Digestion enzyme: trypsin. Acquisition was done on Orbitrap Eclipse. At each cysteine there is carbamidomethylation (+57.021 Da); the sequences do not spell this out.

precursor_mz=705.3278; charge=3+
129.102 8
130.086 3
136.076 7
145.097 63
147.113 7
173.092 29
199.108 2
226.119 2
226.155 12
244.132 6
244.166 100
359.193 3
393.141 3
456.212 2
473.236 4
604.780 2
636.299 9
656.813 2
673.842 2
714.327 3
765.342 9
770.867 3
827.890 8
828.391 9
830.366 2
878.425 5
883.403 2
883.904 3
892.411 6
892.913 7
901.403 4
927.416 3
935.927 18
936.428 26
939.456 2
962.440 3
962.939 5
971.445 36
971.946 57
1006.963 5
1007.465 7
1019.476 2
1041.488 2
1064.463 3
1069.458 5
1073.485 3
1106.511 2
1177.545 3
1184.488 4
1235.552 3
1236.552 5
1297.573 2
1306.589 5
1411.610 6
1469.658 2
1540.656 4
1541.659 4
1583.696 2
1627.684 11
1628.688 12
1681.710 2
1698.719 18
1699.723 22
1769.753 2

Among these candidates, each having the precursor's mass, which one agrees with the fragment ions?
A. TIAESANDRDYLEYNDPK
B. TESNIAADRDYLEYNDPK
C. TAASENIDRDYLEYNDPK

It's C: TAASENIDRDYLEYNDPK.

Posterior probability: 0.99
Assignments: y2 244.166; a2 145.097; y16++ 13C 971.946; y16++ 971.445; b2 173.092; y15++ 13C 936.428; y15++ 935.927; y2-H2O 226.155; y6 765.342; y5 636.299; y13++ 13C 828.391; y1-H2O 129.102; y13++ 827.890; y14++ 13C 892.913; y1 147.113; y17++ 13C 1007.465; immonium Y 136.076; b3 244.132; y14++ 892.411; y16-NH3++ 962.939; y17++ 1006.963; y7 878.425; b11 1236.552; y4 473.236; b10 1073.485; y15-NH3++ 927.416; y11++ 714.327; y1-NH3 130.086; y12++ 770.867; int. YND 393.141; y16-H2O++ 962.440; y3 359.193; y14-NH3++ 883.904; y8 1041.488; y10++ 656.813; b3-H2O 226.119; y14-H2O++ 883.403; y4-NH3 456.212